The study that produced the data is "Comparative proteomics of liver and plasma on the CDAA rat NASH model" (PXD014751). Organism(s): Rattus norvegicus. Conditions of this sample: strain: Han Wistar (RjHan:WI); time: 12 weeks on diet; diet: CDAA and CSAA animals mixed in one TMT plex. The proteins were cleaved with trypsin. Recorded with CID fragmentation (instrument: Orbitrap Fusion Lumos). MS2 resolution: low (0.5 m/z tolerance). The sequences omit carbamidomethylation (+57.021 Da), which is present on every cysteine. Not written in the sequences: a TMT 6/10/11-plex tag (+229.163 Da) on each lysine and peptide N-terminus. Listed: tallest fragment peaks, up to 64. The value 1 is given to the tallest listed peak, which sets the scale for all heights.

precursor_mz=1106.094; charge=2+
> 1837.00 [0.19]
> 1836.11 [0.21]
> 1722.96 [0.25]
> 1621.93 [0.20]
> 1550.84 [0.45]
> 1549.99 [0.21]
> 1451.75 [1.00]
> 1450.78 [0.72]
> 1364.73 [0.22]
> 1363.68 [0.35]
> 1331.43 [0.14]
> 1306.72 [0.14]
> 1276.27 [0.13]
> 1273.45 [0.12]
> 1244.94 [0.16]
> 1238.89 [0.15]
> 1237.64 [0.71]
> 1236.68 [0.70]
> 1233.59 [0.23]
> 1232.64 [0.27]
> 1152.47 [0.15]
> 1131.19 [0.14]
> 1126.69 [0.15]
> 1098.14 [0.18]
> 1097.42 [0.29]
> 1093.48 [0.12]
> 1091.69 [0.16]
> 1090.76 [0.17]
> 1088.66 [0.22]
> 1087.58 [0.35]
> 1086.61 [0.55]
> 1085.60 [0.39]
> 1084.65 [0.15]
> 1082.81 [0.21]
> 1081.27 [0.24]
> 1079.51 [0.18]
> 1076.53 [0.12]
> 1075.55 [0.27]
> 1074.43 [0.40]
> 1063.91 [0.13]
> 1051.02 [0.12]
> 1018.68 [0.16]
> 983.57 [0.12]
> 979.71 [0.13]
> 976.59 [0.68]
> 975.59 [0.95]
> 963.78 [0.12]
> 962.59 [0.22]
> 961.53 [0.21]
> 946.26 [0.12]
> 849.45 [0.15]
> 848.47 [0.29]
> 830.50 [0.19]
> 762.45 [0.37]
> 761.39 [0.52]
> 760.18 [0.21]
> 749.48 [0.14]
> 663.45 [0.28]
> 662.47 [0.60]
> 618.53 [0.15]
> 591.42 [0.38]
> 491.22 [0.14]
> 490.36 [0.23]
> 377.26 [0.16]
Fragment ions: 975.59: y6, 1450.78: y10, 1236.68: b9, 976.59: y6 iso1, 662.47: b4, 1086.61: y7-NH3, 761.39: b5, 591.42: b3, 1087.58: y7-NH3 iso1, 1363.68: y9, 848.47: b6, 1097.42: precursor-H2O^2, 663.45: b4 iso1, 1232.64: y8, 1233.59: y8 iso1, 490.36: b2, 1364.73: y9 iso1, 961.53: b7-H2O, 830.50: b6-H2O, 377.26: b1, 618.53: y3, 849.45: b6 iso1, 749.48: y4, 979.71: b7
Sequence: FLTAVSMEQPEMLEK
ID confidence: 0.99
Chemical formula: C93[13C]8H165N19[15N]2O29S2
Theoretical neutral mass: 2210.1733 Da
Explained intensity: 49%
Backbone bonds with an ion: 10 of 14
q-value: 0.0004
Protein: Glutathione S-transferase kappa 1 (Gstk1, P24473)
Observed mass: 2210.173 Da